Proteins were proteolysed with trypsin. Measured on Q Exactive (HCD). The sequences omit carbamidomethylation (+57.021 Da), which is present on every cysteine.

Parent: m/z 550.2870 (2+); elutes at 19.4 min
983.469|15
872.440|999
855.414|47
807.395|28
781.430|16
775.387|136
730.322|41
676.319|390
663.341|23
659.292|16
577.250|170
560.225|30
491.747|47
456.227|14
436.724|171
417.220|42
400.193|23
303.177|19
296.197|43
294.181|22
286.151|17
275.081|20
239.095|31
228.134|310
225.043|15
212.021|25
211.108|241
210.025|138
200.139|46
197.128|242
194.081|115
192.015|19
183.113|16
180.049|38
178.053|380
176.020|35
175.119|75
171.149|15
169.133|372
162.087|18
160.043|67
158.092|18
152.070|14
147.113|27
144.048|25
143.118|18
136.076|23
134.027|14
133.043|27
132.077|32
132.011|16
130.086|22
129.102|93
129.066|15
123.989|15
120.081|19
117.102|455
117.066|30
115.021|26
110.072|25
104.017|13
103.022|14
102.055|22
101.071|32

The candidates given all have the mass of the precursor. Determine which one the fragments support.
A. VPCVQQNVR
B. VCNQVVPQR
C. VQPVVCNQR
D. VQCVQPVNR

C, that is, VQPVVCNQR. Matching the b and y ions to the spectrum gives 3 for A, 2 for B, 9 for C and 4 for D.

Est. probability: 0.99
Ion assignments: 175.119 [y1]; 303.177 [y2]; 417.220 [y3]; 577.250 [y4]; 676.319 [y5]; 775.387 [y6]; 872.440 [y7]; 436.724 [y7^2]; 228.134 [b2]; 158.092 [y1-NH3]; 286.151 [y2-NH3]; 400.193 [y3-NH3]; 560.225 [y4-NH3]; 659.292 [y5-NH3]; 855.414 [y7-NH3]; 983.469 [y8-NH3]; 211.108 [b2-NH3]; 200.139 [a2]; 169.133 [int(PV-CO)]; 197.128 [int(PV)]; 275.081 [int(CN)]; 296.197 [int(PVV)]; 456.227 [int(PVVC)]; 101.071 [imm(Q)]; 133.043 [imm(C(cam))]